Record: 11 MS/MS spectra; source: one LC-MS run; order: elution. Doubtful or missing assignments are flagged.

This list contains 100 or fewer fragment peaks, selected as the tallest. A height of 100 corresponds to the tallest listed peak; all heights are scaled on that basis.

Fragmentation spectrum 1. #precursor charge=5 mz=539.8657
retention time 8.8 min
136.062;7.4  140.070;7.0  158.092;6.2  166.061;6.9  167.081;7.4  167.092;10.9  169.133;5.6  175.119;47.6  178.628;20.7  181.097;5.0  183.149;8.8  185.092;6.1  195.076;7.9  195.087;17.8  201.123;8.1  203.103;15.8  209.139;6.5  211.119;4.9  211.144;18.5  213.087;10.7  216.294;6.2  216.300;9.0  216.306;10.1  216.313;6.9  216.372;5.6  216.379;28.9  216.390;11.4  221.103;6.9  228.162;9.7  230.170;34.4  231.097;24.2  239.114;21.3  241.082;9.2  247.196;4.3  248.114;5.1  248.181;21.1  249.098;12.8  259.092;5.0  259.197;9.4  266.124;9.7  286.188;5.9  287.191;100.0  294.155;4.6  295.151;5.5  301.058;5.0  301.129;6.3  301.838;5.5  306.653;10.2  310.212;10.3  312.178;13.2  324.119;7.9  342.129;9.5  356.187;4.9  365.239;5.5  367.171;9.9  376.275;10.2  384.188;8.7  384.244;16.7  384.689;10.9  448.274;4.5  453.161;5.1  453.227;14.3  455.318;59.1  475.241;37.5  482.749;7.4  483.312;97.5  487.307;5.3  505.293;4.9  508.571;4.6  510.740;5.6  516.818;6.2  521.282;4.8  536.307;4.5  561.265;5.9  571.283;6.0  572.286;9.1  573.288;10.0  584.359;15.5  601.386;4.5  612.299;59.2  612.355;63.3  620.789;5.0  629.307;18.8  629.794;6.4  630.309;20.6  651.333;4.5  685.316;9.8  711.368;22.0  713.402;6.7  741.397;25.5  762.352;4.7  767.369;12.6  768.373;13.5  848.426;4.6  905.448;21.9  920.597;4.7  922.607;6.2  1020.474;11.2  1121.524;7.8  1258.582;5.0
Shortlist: {"(+229.16)-GPVEETEVTHQHTDGHVHYHR isolated at M+1": "near certain"}
Ions assigned: 158.092 (y1-NH3), 167.092 (internal-GH-CO), 175.119 (y1), 195.087 (internal-GH), 201.123 (internal-VT), 203.103 (internal-ET-CO), 211.119 (internal-TH-CO), 213.087 (internal-ET-H2O), 221.103 (internal-TH-H2O), 230.170 (cleaved tag), 231.097 (internal-ET), 239.114 (internal-TH), 241.082 (internal-EE-H2O), 259.092 (internal-EE), 259.197 (a1), 266.124 (internal-HQ), 287.191 (b1), 294.155 (internal-GHV), 295.151 (y2-NH3), 301.129 (internal-HY), 306.653 (y4 2+), 312.178 (y2), 356.187 (y5 2+), 367.171 (internal-THQ), 384.244 (b2), 453.227 (y7 2+), 455.318 (a3), 475.241 (y3), 483.312 (b3), 508.571 (y12 3+), 510.740 (y8 2+), 561.265 (y9 2+), 584.359 (a4), 612.299 (y4), 612.355 (b4), 620.789 (y10-H2O 2+), 629.794 (y10 2+), 685.316 (y11-NH3 2+), 711.368 (y5), 713.402 (a5), 741.397 (b5), 762.352 (y12 2+), 848.426 (y6), 905.448 (y7), 1020.474 (y8), 1121.524 (y9), 1258.582 (y10)

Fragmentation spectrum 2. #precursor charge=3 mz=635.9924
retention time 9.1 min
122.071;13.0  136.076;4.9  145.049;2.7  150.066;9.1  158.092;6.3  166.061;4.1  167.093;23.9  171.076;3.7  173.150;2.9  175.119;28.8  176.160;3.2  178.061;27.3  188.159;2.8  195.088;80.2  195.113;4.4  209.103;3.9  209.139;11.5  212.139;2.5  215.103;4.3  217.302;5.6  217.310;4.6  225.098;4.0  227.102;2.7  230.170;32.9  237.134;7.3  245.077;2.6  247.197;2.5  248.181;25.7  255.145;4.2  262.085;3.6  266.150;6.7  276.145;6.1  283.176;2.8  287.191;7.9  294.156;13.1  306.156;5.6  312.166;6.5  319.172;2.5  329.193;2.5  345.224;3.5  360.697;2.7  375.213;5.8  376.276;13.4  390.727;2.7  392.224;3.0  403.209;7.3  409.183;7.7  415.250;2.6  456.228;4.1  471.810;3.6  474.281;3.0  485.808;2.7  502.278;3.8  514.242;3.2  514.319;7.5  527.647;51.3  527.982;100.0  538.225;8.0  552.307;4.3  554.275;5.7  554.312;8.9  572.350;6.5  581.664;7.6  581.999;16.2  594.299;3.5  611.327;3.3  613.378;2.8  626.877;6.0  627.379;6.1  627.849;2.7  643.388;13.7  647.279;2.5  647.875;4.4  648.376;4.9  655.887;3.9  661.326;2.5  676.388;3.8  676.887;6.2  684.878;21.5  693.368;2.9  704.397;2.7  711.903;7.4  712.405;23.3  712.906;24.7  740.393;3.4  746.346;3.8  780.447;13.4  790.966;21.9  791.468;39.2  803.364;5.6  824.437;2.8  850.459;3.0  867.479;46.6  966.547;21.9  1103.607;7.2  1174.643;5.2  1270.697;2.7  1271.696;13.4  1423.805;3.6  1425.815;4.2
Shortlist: {"GHVDEPPAHVSHANLAVR": "near certain"}
Ions assigned: 158.092 (y1-NH3), 167.093 (a2), 175.119 (y1), 195.088 (b2), 266.150 (internal-PPA), 276.145 (b3-H2O), 294.156 (b3), 306.156 (internal-PAH), 345.224 (y3), 390.727 (y7 2+), 403.209 (internal-PPAH), 409.183 (b4), 502.278 (internal-PPAHV), 538.225 (b5), 552.307 (y10 2+), 572.350 (y5), 643.388 (y6), 684.878 (y13 2+), 740.393 (y14-H2O 2+), 780.447 (y7), 803.364 (b8), 850.459 (y8-NH3), 867.479 (y8), 966.547 (y9), 1103.607 (y10), 1174.643 (y11), 1271.696 (y12)

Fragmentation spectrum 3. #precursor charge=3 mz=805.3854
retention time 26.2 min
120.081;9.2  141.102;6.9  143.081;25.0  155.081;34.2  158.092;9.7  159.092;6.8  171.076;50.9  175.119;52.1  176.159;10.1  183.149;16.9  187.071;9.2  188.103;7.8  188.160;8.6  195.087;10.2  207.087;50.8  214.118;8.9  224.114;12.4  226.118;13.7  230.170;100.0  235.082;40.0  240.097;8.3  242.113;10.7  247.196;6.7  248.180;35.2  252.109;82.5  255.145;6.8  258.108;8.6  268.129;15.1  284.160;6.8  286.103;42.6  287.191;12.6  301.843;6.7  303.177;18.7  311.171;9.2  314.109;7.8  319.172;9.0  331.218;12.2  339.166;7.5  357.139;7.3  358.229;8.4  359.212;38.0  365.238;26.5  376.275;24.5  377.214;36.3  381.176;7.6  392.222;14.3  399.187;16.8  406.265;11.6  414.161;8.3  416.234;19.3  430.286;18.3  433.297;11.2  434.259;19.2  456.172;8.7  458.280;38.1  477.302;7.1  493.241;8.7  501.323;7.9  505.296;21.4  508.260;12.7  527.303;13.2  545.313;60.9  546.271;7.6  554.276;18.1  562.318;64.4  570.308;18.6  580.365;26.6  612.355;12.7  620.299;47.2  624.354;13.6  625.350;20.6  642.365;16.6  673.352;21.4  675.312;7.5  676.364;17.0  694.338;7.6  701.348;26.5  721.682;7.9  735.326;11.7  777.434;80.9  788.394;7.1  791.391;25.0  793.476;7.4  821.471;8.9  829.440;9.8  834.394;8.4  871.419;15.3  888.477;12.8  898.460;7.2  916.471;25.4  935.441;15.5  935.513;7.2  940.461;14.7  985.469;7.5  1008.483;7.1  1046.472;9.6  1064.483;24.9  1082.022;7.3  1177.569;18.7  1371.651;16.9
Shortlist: {"(+229.16)-HNPWYN(+0.98)GHIETVDQDTTR isolated at M+1": "likely", "(+229.16)-HN(+0.98)PWYNGHIETVDQDTTR isolated at M+1": "long shot"}
Ions assigned (first sequence): 158.092 (y1-NH3), 159.092 (imm W), 175.119 (y1), 230.170 (cleaved tag), 377.214 (y3), 620.299 (y5), 735.326 (y6), 834.394 (y7), 935.441 (y8), 1046.472 (y9-H2O), 1064.483 (y9), 1177.569 (y10), 1371.651 (y12)

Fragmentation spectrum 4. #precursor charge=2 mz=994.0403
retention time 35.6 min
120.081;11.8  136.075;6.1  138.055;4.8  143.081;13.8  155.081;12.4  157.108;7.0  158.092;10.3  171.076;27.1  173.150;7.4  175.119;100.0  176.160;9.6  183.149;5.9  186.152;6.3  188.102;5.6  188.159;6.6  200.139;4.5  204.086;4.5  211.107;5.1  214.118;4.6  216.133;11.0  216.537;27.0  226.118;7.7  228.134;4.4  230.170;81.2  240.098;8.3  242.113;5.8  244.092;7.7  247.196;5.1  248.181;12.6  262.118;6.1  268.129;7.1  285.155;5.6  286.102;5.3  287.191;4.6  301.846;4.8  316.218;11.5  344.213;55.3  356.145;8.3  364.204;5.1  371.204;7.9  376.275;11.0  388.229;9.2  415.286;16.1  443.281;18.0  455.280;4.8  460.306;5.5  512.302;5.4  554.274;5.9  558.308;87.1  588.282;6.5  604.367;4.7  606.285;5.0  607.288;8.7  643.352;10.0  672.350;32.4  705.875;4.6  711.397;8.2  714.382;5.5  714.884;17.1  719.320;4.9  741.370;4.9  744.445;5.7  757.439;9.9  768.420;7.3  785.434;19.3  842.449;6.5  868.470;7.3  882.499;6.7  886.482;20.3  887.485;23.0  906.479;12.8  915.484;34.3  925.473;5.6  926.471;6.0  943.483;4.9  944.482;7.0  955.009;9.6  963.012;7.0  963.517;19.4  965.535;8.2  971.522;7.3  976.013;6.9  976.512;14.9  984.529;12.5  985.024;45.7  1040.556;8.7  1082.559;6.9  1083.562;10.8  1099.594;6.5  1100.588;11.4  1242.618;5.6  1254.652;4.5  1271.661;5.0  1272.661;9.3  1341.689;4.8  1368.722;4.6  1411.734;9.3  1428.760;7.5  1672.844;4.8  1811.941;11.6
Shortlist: {"(+229.16)-NVDNLTPEEVNSLRR isolated at M+2": "near certain"}
Ions assigned: 157.108 (y1-H2O), 158.092 (y1-NH3), 175.119 (y1), 230.170 (cleaved tag), 316.218 (a1), 344.213 (b1), 356.145 (internal-PEE), 415.286 (a2), 443.281 (b2), 558.308 (b3), 672.350 (b4), 705.875 (y12-NH3 2+), 714.382 (y12 2+), 714.884 (y12 2+ isotope), 744.445 (y6), 757.439 (a5), 785.434 (b5), 868.470 (b6-H2O), 886.482 (b6), 887.485 (b6 isotope), 984.529 (precursor-NH3 2+), 985.024 (precursor-NH3 2+ isotope), 1082.559 (y9-NH3), 1083.562 (y9-NH3 isotope), 1099.594 (y9), 1100.588 (y9 isotope)

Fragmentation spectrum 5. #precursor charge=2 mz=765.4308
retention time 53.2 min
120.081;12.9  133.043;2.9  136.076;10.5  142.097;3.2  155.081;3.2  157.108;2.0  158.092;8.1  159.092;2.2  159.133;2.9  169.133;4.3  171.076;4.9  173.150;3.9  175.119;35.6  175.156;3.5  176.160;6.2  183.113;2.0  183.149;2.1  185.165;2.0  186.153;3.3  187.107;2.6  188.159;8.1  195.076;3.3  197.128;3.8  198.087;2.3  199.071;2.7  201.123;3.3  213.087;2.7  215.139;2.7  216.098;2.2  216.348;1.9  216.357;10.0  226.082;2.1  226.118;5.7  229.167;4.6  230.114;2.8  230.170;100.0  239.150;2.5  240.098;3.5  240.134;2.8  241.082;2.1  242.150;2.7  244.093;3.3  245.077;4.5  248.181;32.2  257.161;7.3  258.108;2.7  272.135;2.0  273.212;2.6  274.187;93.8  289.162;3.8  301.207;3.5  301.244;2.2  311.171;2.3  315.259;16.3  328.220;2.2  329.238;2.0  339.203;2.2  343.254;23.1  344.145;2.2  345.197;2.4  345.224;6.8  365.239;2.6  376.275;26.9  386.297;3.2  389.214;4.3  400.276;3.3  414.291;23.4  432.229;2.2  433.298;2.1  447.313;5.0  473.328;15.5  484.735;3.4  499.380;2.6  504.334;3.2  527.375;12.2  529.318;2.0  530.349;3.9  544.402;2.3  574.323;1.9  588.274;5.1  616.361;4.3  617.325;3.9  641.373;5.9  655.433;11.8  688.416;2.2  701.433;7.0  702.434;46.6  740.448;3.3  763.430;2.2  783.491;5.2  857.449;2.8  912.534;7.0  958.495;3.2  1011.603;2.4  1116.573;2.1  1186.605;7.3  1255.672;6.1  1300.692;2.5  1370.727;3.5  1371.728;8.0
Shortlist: {"(+229.16)-IALQQEVEDVR isolated at M+1": "near certain"}
Ions assigned: 157.108 (y1-H2O), 158.092 (y1-NH3), 175.119 (y1), 230.170 (cleaved tag), 257.161 (y2-NH3), 274.187 (y2), 315.259 (a1), 343.254 (b1), 344.145 (internal-VED), 386.297 (a2), 389.214 (y3), 414.291 (b2), 499.380 (a3), 527.375 (b3), 617.325 (y5), 655.433 (b4), 783.491 (b5), 912.534 (b6), 1011.603 (b7), 1186.605 (y10), 1255.672 (b9)

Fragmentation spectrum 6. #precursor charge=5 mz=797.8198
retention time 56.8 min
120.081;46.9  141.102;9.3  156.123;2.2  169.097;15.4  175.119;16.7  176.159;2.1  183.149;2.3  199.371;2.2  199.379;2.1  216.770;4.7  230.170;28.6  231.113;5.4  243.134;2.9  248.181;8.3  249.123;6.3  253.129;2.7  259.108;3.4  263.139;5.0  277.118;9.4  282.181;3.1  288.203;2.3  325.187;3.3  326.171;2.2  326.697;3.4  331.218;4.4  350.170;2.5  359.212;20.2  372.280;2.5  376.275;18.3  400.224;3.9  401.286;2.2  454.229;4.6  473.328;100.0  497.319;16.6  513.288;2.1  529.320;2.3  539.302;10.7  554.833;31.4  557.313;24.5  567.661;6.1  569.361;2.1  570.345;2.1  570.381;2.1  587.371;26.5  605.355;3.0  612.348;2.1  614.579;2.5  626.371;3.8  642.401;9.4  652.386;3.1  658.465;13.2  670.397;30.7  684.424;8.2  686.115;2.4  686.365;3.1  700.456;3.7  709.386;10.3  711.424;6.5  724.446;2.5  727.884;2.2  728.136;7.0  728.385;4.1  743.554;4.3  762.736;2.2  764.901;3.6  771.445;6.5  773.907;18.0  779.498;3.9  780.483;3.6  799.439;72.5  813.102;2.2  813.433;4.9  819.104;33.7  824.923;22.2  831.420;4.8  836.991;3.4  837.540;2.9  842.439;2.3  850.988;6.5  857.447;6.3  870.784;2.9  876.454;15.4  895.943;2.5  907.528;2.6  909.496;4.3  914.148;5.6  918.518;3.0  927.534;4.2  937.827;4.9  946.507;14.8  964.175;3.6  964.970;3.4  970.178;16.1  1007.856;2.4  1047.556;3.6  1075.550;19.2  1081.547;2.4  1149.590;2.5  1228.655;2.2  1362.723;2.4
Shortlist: {"(+229.16)-EPTIEFEPALGDGLK(+229.16)HEDEGHDDRLSHVLIR isolated at M+2": "near certain"}
Ions assigned: 120.081 (imm F), 141.102 (internal-PA-CO), 169.097 (internal-PA), 175.119 (y1), 230.170 (cleaved tag), 243.134 (internal-IE), 249.123 (internal-EF-CO), 259.108 (internal-EF-H2O), 277.118 (internal-EF), 282.181 (internal-PAL), 288.203 (y2), 331.218 (a1), 359.212 (b1), 401.286 (y3), 454.229 (internal-PALGD), 497.319 (y8 2+), 529.320 (a3), 539.302 (b3-H2O), 554.833 (y9 2+), 557.313 (b3), 612.348 (y10 2+), 642.401 (a4), 652.386 (b4-H2O), 670.397 (b4), 709.386 (y12 2+), 724.446 (y6), 764.901 (y13-H2O 2+), 771.445 (a5), 773.907 (y13 2+), 799.439 (b5), 819.104 (y19 3+), 831.420 (y14 2+), 857.447 (y20 3+), 876.454 (y21 3+), 895.943 (y15 2+), 914.148 (y22 3+), 918.518 (a6), 937.827 (y23 3+), 946.507 (b6), 970.178 (y24 3+), 1047.556 (a7), 1075.550 (b7)

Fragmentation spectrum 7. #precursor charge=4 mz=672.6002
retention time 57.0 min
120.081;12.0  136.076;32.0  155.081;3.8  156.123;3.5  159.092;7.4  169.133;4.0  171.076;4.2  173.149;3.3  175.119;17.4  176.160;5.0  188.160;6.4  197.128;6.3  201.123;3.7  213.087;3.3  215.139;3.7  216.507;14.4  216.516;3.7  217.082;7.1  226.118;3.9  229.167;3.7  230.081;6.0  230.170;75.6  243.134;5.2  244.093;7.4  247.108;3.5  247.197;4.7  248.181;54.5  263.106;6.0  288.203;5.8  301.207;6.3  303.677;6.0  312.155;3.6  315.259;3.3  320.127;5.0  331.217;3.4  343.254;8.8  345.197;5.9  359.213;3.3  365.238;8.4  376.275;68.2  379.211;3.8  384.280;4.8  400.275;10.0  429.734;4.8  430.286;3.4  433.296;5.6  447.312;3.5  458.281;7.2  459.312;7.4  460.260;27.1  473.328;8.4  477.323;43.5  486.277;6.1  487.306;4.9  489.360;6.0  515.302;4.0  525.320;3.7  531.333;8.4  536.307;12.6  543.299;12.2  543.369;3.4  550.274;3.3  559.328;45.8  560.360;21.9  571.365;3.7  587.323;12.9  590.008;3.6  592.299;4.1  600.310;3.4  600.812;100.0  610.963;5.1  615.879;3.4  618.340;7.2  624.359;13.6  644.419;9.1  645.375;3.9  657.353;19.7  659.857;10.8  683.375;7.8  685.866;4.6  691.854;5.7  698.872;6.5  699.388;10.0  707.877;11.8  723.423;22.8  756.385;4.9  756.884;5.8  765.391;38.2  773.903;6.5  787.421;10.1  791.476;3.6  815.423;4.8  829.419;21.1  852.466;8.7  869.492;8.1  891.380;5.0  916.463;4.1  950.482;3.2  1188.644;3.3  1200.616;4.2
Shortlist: {"(+229.16)-RNQETINDLTDQLEYM(+15.99)TK(+229.16) isolated at M+1": "near certain"}
Ions assigned: 136.076 (imm Y), 230.170 (cleaved tag), 303.677 (y3-H2O 2+), 376.275 (y1), 379.211 (b4 2+), 429.734 (b5 2+), 459.312 (y2-H2O), 477.323 (y2), 486.277 (b6 2+), 543.299 (b7 2+), 560.360 (y3-CH4SO), 592.299 (b8-NH3 2+), 600.812 (b8 2+), 624.359 (y3), 657.353 (b9 2+), 698.872 (b10-H2O 2+), 707.877 (b10 2+), 723.423 (y4-CH4SO), 756.385 (b11-H2O 2+), 756.884 (b11-NH3 2+), 765.391 (b11 2+), 787.421 (y4), 829.419 (b12 2+), 852.466 (y5-CH4SO), 916.463 (y5), 950.482 (b14 2+), 1200.616 (b8)

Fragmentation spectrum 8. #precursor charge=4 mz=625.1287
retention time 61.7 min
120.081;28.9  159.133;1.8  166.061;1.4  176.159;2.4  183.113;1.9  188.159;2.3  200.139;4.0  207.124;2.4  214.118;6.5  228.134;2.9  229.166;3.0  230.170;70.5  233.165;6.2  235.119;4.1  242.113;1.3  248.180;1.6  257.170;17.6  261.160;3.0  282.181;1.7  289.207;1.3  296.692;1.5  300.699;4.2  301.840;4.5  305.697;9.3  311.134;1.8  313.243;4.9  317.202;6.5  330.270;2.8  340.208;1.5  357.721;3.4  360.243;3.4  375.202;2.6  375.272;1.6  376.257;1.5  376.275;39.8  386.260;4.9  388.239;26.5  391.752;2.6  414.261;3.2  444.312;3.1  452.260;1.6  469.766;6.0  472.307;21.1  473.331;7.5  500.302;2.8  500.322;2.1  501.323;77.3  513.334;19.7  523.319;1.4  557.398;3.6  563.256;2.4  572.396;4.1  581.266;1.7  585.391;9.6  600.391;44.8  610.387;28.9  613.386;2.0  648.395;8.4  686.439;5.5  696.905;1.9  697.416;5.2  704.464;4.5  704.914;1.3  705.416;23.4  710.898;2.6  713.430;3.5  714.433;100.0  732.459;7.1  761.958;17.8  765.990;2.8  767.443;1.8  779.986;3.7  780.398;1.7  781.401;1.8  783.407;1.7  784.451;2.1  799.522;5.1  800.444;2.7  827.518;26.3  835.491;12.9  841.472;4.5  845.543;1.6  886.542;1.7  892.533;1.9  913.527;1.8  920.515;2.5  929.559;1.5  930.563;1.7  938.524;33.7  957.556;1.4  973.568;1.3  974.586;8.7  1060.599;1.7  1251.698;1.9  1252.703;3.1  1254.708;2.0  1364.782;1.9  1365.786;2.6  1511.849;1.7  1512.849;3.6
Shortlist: {"(+229.16)-SALVNIFINK(+229.16)PGSSPHK(+229.16) isolated at M+1": "near certain"}
Ions assigned: 120.081 (imm F), 200.139 (internal-NI-CO), 207.124 (internal-PH-CO), 214.118 (internal-VN), 228.134 (internal-NI), 230.170 (cleaved tag), 233.165 (internal-IF-CO), 235.119 (internal-PH), 242.113 (internal-PGS), 257.170 (y2 2+), 261.160 (internal-IF), 289.207 (a1), 305.697 (y3 2+), 317.202 (b1), 340.208 (y4-H2O 2+), 360.243 (a2), 375.202 (internal-NIF), 376.275 (y1), 388.239 (b2), 444.312 (internal-NK(+229.16)-CO), 469.766 (y7 2+), 472.307 (internal-NK(+229.16)), 473.331 (a3), 501.323 (b3), 513.334 (y2), 563.256 (internal-PGSSPH), 572.396 (a4), 585.391 (internal-INK(+229.16)), 600.391 (b4), 610.387 (y3), 648.395 (y8 2+), 686.439 (a5), 696.905 (y9-NH3 2+), 697.416 (y4), 705.416 (y9 2+), 714.433 (b5), 732.459 (internal-FINK(+229.16)), 761.958 (y10 2+), 779.986 (b10 2+), 784.451 (y5), 799.522 (a6), 827.518 (b6), 835.491 (y11 2+), 841.472 (y6), 920.515 (y7-H2O), 938.524 (y7), 957.556 (b7-NH3), 974.586 (b7)

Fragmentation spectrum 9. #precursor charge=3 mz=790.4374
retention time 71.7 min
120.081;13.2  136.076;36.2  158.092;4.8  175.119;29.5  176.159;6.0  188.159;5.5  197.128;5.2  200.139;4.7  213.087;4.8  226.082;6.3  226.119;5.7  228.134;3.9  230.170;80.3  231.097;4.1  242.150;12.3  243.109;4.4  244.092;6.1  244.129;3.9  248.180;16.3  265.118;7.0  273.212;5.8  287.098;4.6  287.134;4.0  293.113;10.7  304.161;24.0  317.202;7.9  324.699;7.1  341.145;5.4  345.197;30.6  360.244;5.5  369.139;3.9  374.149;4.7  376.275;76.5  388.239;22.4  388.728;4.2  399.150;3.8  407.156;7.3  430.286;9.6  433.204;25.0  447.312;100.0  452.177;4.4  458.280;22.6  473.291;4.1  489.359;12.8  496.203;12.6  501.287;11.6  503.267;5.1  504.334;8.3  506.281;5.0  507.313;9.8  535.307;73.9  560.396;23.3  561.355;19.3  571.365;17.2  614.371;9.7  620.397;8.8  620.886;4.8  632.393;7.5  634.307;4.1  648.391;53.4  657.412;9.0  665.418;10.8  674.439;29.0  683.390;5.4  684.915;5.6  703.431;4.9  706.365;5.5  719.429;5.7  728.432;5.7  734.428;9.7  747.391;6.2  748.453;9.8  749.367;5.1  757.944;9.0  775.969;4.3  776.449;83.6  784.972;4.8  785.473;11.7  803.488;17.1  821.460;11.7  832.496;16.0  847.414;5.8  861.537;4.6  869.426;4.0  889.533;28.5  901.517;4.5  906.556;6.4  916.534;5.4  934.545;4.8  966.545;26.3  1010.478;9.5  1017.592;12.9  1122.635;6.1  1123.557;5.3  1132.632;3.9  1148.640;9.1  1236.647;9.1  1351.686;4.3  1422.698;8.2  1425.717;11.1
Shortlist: {"(+229.16)-SAFLQLQNDGVYENIAK(+229.16) isolated at M+1": "near certain"}
Ions assigned: 120.081 (imm F), 136.076 (imm Y), 200.139 (internal-NI-CO), 226.082 (internal-EN-H2O), 228.134 (internal-NI), 230.170 (cleaved tag), 242.150 (internal-LQ), 243.109 (internal-QN), 244.092 (internal-EN), 265.118 (internal-YE-CO), 287.098 (internal-NDG), 293.113 (internal-YE), 317.202 (b1), 360.244 (a2), 376.275 (y1), 388.239 (b2), 407.156 (internal-YEN), 430.286 (y2-NH3), 447.312 (y2), 507.313 (a3), 535.307 (b3), 560.396 (y3), 620.397 (a4), 648.391 (b4), 657.412 (y4-NH3), 674.439 (y4), 748.453 (a5), 776.449 (b5), 785.473 (y5-H2O), 803.488 (y5), 861.537 (a6), 889.533 (b6), 966.545 (y6), 1017.592 (b7), 1122.635 (y8)

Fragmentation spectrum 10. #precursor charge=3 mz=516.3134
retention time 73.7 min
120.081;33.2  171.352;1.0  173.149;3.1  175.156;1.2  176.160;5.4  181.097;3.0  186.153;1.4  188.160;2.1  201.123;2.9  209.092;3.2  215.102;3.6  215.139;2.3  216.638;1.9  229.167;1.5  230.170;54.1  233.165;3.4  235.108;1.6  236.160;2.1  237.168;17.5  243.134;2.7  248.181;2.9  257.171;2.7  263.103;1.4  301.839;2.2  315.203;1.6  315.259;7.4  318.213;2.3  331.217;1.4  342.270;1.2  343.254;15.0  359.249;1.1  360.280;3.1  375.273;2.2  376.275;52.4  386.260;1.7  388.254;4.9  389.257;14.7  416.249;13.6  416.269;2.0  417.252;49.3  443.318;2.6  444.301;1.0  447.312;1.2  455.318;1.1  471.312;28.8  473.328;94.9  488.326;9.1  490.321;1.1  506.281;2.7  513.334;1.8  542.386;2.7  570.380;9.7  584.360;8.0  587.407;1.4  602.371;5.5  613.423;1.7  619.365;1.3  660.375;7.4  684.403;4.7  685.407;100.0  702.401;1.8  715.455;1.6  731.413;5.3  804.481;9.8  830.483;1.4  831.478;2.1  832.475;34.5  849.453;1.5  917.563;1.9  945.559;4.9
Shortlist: none found

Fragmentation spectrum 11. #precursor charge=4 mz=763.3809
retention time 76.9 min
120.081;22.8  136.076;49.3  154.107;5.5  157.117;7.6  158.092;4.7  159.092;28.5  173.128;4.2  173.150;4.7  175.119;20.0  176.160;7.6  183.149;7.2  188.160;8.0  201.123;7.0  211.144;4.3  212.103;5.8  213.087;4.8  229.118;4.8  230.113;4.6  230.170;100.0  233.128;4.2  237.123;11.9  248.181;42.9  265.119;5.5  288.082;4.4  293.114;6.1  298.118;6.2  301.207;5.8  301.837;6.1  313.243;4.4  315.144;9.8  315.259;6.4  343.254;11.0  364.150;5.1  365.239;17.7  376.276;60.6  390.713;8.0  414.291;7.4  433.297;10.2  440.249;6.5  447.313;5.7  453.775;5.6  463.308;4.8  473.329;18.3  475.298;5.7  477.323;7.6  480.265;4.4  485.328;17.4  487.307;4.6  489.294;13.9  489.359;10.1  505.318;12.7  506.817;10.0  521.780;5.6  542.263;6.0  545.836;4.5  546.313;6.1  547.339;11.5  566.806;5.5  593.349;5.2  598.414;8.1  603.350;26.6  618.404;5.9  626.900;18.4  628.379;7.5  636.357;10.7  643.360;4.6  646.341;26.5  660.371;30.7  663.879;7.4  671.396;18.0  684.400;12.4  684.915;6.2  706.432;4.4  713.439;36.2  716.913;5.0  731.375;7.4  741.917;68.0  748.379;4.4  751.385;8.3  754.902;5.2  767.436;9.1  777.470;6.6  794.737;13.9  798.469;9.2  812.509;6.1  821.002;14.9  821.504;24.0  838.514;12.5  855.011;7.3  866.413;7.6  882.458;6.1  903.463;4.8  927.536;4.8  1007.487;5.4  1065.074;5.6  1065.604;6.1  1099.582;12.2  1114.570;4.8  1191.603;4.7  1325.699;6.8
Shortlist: {"(+229.16)-ALALDVDGDYEVTFDIHDM(+15.99)HGNK(+229.16) isolated at M+1": "near certain"}
Ions assigned: 120.081 (imm F), 136.076 (imm Y), 230.170 (cleaved tag), 288.082 (internal-DGD), 301.207 (b1), 364.150 (internal-TFD), 376.276 (y1), 414.291 (b2), 485.328 (b3), 542.263 (y7 2+), 547.339 (y3), 598.414 (b4), 684.400 (y4), 713.439 (b5), 767.436 (y5-CH4SO), 812.509 (b6), 882.458 (y6-CH4SO), 927.536 (b7), 1099.582 (b9)

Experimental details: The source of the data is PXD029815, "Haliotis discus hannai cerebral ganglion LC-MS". This one is from Haliotis discus hannai. Sample conditions: run type: fraction series; material: cerebral ganglion; time of day: 00:00 (group D) and 12:00 (group L) mixed in TMT set. Enzymatic digestion was performed using trypsin. The measurements used LTQ FT as the mass spectrometer and HCD for fragmentation.